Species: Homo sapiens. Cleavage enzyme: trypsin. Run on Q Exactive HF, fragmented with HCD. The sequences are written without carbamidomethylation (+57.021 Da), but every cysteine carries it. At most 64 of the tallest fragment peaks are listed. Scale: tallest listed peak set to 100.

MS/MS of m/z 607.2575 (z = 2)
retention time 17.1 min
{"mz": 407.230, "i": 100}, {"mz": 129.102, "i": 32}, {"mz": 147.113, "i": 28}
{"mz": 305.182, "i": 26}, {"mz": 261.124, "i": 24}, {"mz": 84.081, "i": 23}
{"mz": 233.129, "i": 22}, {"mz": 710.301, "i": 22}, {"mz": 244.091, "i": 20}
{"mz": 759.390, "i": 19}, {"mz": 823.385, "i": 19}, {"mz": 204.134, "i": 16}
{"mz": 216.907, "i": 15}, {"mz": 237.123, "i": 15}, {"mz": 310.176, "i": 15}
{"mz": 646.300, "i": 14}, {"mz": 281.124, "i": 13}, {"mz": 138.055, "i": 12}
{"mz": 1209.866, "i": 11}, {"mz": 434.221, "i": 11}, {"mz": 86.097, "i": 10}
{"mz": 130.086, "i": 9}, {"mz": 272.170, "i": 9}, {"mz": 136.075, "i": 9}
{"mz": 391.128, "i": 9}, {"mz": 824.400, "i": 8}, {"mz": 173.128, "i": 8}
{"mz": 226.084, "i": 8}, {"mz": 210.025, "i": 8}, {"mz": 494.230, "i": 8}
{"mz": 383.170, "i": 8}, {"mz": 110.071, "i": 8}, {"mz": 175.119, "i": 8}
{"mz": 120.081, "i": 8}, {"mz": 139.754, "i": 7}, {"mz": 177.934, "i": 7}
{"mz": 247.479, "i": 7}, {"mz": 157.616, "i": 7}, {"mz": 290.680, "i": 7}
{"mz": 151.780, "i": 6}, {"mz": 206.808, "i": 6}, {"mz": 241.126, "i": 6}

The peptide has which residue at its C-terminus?
Lysine, symbol K.

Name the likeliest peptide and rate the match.
#1 GDAM(ox)IM(ox)EETGK	99%

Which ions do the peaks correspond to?
y(1)-H2O	129.102
y(1)	147.113
y(3)	305.182
immonium K-NH3	84.081
y(6)	710.301
b(3)	244.091
y(7)-CH4SO	759.390
y(7)	823.385
y(2)	204.134
y(6)-CH4SO	646.300
y(4)	434.221
immonium L/I	86.097
y(1)-NH3	130.086
b(4)	391.128
b(3)-H2O	226.084

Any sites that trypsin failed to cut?
The peptide contains none.

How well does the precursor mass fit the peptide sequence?
Theory gives m/z 607.2574; the error is then +0.2 ppm.

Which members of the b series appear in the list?
b3 and b4.

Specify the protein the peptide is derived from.
Proliferation-associated protein 2G4 (PA2G4, Q9UQ80), residues 52 to 62.